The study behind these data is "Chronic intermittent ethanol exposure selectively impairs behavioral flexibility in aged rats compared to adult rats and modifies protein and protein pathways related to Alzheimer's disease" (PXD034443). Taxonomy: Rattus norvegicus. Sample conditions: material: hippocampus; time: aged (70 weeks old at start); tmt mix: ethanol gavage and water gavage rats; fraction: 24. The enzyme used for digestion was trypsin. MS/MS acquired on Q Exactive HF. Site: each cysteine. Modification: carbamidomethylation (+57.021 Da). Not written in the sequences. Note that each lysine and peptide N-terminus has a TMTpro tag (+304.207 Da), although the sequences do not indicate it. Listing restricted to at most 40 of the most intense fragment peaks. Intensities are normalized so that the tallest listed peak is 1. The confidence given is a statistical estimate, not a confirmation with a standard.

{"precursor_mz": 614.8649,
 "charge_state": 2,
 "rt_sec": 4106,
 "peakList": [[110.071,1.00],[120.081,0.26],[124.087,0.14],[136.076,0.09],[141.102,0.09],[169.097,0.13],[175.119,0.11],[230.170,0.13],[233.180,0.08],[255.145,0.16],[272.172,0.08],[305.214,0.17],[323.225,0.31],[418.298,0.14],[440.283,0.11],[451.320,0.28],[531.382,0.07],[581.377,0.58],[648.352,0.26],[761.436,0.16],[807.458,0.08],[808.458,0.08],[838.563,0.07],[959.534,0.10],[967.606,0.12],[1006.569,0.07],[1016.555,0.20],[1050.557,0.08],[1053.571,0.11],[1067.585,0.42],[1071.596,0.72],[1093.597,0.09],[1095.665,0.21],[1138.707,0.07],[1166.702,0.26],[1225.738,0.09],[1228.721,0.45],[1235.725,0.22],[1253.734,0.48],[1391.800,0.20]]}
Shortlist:
1. LDDLPVPR (prob. 0.99)
Modifications: only the fixed ones; Theoretical neutral mass: 1227.7148 Da; Precursor error: +0.4 ppm; Bond coverage: 5 of 7; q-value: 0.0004; Protein's organism: Rattus norvegicus; Order not fixed by the main ion series: P5-V6
Peaks accounted for: 175.119 is y1, 272.172 is y2, 581.377 is y5, 418.298 is b1, 648.352 is b3, 761.436 is b4, 255.145 is y2-NH3, 1228.721 is p, 305.214 is intact tag